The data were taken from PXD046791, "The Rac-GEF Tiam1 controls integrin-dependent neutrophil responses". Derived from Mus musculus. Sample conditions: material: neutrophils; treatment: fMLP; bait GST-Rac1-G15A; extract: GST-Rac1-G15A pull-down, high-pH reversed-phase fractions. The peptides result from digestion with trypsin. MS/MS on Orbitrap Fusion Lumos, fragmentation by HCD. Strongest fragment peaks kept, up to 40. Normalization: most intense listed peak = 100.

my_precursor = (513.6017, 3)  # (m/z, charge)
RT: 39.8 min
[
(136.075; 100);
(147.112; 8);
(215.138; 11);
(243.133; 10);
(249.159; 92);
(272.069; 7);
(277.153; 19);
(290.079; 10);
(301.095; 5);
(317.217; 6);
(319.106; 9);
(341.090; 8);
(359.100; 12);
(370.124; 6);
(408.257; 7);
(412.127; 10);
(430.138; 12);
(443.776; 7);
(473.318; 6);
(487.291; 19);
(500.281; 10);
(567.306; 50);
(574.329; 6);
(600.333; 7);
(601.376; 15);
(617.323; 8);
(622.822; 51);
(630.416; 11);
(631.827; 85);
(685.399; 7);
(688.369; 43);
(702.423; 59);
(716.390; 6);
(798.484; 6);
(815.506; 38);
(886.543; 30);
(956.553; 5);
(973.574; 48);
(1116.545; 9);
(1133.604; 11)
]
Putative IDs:
- YLEC[Carbamidomethyl]SALTQRGLK | 0.99
Modified residues: carbamidomethylation on C4
Monoisotopic mass: 1537.7923 Da
Intensity explained: 88%
Bonds covered: 11 of 12
Order not fixed by the main ion series: G11-L12
Peak identities:
Y immonium 136.075
a2 249.159
y11++ 631.827
y6 702.423
y11-H2O++ 622.822
y10++ 567.306
y9 973.574
y12++ 688.369
y7 815.506
y8 886.543
y9++ 487.291
b2 277.153
y5 601.376
internal LT 215.138
y10 1133.604
internal LE 243.133
internal EC[Carbamidomethyl] 290.079
internal C[Carbamidomethyl]SA 319.106
y1 147.112
internal EC[Carbamidomethyl]-H2O 272.069
y6-NH3 685.399
y7++ 408.257
y8++ 443.776
y4 473.318
y7-NH3 798.484
y3 317.217
y9-NH3 956.553
internal C[Carbamidomethyl]SA-H2O 301.095